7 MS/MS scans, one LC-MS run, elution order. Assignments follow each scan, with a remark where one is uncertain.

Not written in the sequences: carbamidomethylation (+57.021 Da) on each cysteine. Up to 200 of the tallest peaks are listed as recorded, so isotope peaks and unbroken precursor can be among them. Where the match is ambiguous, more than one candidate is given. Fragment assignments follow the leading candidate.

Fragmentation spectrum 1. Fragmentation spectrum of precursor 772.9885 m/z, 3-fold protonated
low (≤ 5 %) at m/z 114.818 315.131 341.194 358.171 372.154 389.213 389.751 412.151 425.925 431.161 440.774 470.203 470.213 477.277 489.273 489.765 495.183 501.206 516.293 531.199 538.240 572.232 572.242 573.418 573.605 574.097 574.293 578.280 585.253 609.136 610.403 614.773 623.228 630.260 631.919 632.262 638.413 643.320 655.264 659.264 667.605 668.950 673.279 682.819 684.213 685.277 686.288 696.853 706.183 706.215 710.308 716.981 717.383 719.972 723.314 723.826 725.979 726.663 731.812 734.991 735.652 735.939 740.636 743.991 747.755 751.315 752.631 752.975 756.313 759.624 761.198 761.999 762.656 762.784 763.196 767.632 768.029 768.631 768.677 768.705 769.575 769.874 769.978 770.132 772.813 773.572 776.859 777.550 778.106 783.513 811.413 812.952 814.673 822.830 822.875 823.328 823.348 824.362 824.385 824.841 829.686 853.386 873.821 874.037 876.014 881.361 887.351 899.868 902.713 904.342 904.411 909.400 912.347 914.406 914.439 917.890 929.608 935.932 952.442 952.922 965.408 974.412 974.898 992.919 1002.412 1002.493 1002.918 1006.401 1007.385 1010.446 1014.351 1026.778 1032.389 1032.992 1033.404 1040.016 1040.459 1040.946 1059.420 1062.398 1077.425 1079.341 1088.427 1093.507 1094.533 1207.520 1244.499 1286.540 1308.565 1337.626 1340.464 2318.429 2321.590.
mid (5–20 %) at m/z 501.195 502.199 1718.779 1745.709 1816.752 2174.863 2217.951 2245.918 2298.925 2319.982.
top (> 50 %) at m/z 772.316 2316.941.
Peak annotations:
y4	538.240
y8	1032.389
y10++ +ER	659.264
y13++ +TPE	822.830
y14 +T	1745.709
y15 +A	1816.752
y18++ +DGE	1059.420
y19 +G	2174.863
y20 +A	2245.918
b4	315.131
b5 +G	372.154
b6 +E	501.195
b7 +A	572.232
b8 +T	673.279
y3-H3PO4	341.194
y12-H3PO4++	723.314
y14-H3PO4++	824.362
y15-H3PO4	1718.779
y15-H2O++	899.868
y17-H3PO4++	952.922
y17-H2O++	992.919
y18-H3PO4++	1010.446
b8-H2O	655.264
b9-H2O	756.313
b17-H2O++	881.361
b19-H3PO4++	974.412
precursor	2316.941
y13++ isotope	823.328
Putative IDs:
1) AAGDGEATTPEERES[+79.9663]PTVS[+79.9663]PR (90%)
2) AAGDGEATTPEERESPT[+79.9663]VS[+79.9663]PR (5%)
Protein match: Alpha-protein kinase 3 (ALPK3, Q96L96)

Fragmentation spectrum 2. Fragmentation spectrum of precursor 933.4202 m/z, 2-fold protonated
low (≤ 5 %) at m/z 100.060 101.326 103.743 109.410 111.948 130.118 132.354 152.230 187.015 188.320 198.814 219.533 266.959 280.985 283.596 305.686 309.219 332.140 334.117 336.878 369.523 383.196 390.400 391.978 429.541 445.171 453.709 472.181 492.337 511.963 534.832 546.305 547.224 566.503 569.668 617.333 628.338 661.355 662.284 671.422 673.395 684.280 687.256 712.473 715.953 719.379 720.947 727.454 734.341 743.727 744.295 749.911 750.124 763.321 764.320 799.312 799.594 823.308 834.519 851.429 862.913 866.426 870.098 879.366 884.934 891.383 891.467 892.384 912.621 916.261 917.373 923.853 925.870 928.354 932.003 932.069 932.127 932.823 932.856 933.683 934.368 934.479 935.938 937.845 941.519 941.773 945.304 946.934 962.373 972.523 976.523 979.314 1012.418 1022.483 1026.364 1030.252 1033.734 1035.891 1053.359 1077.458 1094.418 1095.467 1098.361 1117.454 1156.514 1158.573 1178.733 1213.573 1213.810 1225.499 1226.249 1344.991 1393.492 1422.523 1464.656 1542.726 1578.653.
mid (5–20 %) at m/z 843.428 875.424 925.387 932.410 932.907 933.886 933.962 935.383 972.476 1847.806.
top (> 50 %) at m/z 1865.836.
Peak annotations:
y6	673.395
b7	661.355
b9 +S[+79.9663]P	925.387
b10 +S	1012.418
b11-H3PO4	1095.467
precursor	1865.836
Putative IDs:
1) KTSGLSSS[+79.9663]PST[+79.9663]PTQVTK (40%)
2) KTSGLSSS[+79.9663]PS[+79.9663]TPTQVTK (15%)
3) KTSGLSSSPS[+79.9663]T[+79.9663]PTQVTK (10%)

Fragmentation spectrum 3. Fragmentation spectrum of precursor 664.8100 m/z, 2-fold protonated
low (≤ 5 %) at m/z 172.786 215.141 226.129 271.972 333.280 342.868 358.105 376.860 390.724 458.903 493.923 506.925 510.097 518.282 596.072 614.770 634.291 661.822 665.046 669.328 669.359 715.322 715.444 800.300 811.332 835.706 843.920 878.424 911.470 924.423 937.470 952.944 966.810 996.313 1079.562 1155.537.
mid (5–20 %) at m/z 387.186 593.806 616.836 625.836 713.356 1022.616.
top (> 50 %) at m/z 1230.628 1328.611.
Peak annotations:
y4	518.282
y6 +S[+79.9663]D	800.300
b7	811.332
b8 +I	924.423
y3-H2O	387.186
b7-H3PO4	713.356
precursor	1328.611
Putative IDs:
1) RLASTS[+79.9663]DIEEK (60%)
2) RLAS[+79.9663]TSDIEEK (25%)
3) RLAST[+79.9663]SDIEEK (5%)
Protein match: Protein phosphatase 1 regulatory subunit 12A (PPP1R12A, O14974)

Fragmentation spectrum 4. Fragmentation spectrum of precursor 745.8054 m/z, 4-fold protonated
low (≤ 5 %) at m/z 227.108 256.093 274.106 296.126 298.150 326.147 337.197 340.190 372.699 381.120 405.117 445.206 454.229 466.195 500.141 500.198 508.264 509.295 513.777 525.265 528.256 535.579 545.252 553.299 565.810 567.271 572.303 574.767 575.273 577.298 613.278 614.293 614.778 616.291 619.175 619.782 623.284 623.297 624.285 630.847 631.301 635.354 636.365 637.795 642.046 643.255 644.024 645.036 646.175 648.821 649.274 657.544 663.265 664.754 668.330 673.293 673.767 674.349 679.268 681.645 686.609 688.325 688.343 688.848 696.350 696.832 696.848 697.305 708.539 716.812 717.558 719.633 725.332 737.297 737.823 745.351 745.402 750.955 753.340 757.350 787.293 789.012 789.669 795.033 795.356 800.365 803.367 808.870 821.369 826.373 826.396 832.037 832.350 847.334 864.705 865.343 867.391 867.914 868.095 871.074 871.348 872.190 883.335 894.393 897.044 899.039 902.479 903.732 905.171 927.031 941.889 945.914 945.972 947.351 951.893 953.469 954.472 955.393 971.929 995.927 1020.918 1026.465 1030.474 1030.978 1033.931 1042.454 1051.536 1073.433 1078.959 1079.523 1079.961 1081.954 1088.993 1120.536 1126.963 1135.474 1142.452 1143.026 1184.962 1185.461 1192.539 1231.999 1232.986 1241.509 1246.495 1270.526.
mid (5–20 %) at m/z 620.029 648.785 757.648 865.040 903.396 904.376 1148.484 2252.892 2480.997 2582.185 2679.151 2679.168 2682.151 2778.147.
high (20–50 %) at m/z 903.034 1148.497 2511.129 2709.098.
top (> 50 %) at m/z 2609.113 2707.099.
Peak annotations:
y5	545.252
y7++ +AK	372.699
y11++	623.297
y14+++ +TEE	535.579
y15++ +E	867.391
y17+++ +S[+79.9663]S	663.265
y21	2480.997
y23 +PE	2707.099
y23+++	903.034
y24 +A	2778.147
b3 +DSA	274.106
b5 +PE	500.198
b6 +L	613.278
b8 +NV	826.396
b23+++	883.335
y11-H2O++	614.293
y11-NH3++	614.778
y20-H3PO4++	1135.474
y21-H2O++	1231.999
y23-H3PO4	2609.113
b3-H2O	256.093
int NVS[+79.9663]	381.120
int PELN	454.229
int PELNV	553.299
Putative IDs:
1) DSAPELNVS[+79.9663]S[+79.9663]SETEEDKEEAKPDGEK (30%)
2) DSAPELNVS[+79.9663]SS[+79.9663]ETEEDKEEAKPDGEK (25%)
3) DSAPELNVSS[+79.9663]S[+79.9663]ETEEDKEEAKPDGEK (20%)

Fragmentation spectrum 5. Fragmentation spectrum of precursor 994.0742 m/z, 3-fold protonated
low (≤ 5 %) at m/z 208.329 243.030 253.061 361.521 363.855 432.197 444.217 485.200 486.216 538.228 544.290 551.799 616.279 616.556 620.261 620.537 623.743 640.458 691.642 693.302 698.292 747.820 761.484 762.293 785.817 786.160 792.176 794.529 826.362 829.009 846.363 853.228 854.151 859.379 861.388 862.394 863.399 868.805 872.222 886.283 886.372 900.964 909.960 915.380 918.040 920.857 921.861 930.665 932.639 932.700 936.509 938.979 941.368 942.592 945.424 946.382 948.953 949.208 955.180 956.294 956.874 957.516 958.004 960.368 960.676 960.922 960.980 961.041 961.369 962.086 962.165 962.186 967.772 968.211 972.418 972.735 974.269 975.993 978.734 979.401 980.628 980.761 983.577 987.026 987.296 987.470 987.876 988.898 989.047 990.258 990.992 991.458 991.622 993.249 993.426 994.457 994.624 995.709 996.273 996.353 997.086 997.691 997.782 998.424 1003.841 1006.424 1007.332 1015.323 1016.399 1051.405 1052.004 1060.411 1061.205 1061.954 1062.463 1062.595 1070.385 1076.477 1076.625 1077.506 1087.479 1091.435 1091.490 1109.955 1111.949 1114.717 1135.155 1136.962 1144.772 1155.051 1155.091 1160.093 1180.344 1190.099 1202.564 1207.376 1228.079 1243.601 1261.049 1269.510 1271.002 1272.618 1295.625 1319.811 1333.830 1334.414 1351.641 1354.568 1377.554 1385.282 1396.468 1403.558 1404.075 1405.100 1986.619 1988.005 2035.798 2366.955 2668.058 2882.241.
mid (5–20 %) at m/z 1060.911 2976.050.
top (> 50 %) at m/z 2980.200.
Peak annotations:
y6	693.302
y8 +PA	861.388
y11 +IS[+79.9663]Q	1269.510
y16++	946.382
y18 +GS	2035.798
y26+++	932.700
b10	945.424
b20++	1060.411
b27++	1403.558
y9-NH3	972.418
y9-H2O++	486.216
y20-H3PO4++	1062.463
b19-NH3++	987.876
b20-H2O++	1051.405
b27-H3PO4++	1354.568
precursor	2980.200
y8 isotope	862.394
Putative IDs:
1) ALEEGDGSVSGSS[+79.9663]PRSDIS[+79.9663]QPASQDGMR (35%)
2) ALEEGDGSVSGSSPRS[+79.9663]DIS[+79.9663]QPASQDGMR (10%)
3) ALEEGDGSVSGSS[+79.9663]PRS[+79.9663]DISQPASQDGMR (10%)

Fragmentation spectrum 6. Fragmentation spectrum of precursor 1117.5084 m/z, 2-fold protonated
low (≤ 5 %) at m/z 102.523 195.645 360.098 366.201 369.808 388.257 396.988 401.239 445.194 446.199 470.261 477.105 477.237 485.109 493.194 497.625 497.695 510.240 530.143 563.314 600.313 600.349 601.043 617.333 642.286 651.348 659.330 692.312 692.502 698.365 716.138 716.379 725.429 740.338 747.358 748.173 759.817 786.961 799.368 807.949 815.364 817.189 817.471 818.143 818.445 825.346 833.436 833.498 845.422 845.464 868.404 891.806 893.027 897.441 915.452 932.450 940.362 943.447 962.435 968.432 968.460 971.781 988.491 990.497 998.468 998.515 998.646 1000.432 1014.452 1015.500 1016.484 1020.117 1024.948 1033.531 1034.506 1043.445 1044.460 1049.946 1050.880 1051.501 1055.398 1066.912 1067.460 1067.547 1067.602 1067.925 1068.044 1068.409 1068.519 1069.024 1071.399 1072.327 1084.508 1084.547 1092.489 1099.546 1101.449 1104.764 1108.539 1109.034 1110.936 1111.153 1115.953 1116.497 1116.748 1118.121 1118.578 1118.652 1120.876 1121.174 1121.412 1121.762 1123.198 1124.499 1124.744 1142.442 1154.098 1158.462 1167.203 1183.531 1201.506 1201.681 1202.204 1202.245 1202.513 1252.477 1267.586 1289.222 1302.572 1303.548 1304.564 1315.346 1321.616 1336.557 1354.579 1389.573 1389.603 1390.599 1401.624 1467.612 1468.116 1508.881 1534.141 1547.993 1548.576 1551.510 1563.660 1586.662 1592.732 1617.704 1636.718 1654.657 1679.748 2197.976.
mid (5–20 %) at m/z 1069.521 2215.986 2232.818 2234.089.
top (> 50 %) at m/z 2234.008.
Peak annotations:
y3 +LQK	388.257
y8	833.436
y9 +S[+79.9663]	1000.432
y11 +SN	1201.506
y13 +ST	1389.573
y14++ +E	759.817
y15 +V	1617.704
b4	401.239
b7 +SEV	716.379
b8 +E	845.422
b9 +S	932.450
y10-H3PO4	1016.484
y17-H3PO4++	868.404
b5-H2O	470.261
b7-H2O	698.365
b10-H2O	1015.500
precursor-H3PO4++	1068.519
precursor	2234.008
precursor-H3PO4++ isotope	1069.024
Putative IDs:
1) VSITSEVESTSNS[+79.9663]PSSSSLQK (85%)
Protein match: Copper-transporting ATPase 1 (ATP7A, Q04656)

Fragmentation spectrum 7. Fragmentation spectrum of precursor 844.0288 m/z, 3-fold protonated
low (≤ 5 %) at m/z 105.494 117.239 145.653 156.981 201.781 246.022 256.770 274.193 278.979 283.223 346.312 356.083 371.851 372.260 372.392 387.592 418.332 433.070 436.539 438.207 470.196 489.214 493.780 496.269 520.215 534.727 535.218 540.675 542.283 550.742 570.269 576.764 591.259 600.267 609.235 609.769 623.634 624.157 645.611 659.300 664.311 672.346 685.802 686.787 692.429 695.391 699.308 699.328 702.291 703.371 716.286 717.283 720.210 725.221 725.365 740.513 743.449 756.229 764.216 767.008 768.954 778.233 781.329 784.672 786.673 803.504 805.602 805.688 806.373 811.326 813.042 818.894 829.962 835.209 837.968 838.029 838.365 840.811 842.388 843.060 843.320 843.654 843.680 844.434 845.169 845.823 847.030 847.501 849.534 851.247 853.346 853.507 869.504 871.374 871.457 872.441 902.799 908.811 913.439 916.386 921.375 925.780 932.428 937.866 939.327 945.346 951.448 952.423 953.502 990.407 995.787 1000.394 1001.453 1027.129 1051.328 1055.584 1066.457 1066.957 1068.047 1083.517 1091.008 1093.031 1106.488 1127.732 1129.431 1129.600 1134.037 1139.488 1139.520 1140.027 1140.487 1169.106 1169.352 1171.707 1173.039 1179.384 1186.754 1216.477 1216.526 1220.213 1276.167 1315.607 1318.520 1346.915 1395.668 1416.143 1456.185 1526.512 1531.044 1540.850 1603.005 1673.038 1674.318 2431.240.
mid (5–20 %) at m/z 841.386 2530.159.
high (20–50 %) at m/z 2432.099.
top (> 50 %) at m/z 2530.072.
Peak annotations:
y3 +PKK	372.260
y6 +SVS[+79.9663]	725.365
y16++	916.386
y20++	1139.488
y21+++ +H	805.688
b5	570.269
b6 +E	699.308
b8 +GD	871.374
b9 +E	1000.394
b10 +E	1129.431
b11 +S	1216.477
b14++ +TML	781.329
y8-H3PO4	871.457
b8-H2O	853.346
b17-H2O++	937.866
precursor-H2O+++	838.029
precursor	2530.072
precursor-H2O+++ isotope	838.365
Putative IDs:
1) DHFGLEGDEESTMLEDSVS[+79.9663]PKK (55%)
2) DHFGLEGDEESTMLEDS[+79.9663]VSPKK (30%)
Protein match: Talin-1 (TLN1, Q9Y490)

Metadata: The material is from Homo sapiens. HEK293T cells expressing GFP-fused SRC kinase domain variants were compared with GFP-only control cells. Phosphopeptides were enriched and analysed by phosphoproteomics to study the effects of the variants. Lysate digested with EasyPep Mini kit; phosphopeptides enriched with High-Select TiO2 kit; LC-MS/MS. The sample: strain: HEK293T; material: cell lysate; extract: TiO2 phosphopeptide enrichment; genotype: GFP only (control). Cleavage enzyme: trypsin.